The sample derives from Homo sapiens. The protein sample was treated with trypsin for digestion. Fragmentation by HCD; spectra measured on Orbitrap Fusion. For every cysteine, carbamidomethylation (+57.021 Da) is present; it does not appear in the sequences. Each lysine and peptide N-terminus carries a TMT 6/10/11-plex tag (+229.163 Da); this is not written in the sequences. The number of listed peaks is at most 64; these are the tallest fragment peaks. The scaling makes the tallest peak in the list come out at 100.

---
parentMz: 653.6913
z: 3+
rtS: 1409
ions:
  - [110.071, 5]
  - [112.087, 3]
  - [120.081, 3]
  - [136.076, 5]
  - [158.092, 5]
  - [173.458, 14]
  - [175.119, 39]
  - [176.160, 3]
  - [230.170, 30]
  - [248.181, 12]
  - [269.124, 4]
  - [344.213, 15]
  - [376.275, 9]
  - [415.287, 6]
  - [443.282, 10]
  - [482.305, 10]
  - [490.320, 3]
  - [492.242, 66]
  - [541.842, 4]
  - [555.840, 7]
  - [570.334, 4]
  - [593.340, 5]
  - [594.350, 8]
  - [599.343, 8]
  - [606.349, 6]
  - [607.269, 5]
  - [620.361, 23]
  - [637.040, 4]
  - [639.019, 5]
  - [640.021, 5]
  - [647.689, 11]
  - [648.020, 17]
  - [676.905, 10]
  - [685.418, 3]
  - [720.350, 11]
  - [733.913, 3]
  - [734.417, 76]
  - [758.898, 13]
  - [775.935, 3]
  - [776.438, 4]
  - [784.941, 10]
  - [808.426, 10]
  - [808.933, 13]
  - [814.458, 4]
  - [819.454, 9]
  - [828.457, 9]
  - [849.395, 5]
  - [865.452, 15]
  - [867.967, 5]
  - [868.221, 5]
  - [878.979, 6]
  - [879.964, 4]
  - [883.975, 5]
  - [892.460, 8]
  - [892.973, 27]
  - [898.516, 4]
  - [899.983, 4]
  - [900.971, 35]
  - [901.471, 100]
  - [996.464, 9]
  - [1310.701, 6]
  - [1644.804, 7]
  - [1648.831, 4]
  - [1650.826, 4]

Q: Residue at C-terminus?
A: That is arginine (R).

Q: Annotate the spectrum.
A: 734.417 is b8 2+, 492.242 is y4, 175.119 is y1, 230.170 is tag ion, 892.973 is b11 2+, 620.361 is b6 2+, 648.020 is p-NH3 3+, 344.213 is b1, 808.933 is y11 2+ isotope, 758.898 is y10 2+, 720.350 is y6, 647.689 is p-H2O 3+, 808.426 is y11 2+, 482.305 is b4 2+, 443.282 is b2, 784.941 is b9 2+, 676.905 is b7 2+, 819.454 is b10-H2O 2+, 828.457 is b10 2+, 996.464 is y8, 555.840 is b5 2+, 415.287 is a2, 606.349 is b3, 849.395 is y7, 136.076 is Y immonium, 158.092 is y1-NH3, 883.975 is b11-H2O 2+, 607.269 is y5, 776.438 is b9-H2O 2+ isotope, 112.087 is R-NH3 immonium, 120.081 is F immonium, 775.935 is b9-H2O 2+

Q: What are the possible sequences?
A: NVYKFELDTSER
Assignment confidence: 99%

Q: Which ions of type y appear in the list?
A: y1, y4, y5, y6, y7, y8, y10 and y11.

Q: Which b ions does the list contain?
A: b1, b2, b3, b4, b5, b6, b7, b8, b9, b10 and b11.

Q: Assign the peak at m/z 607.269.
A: m/z 607.269 is y5: the last 5 residues (DTSER), charge 1+.

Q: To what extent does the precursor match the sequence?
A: The calculated m/z is 653.6911, so the error is +0.3 ppm.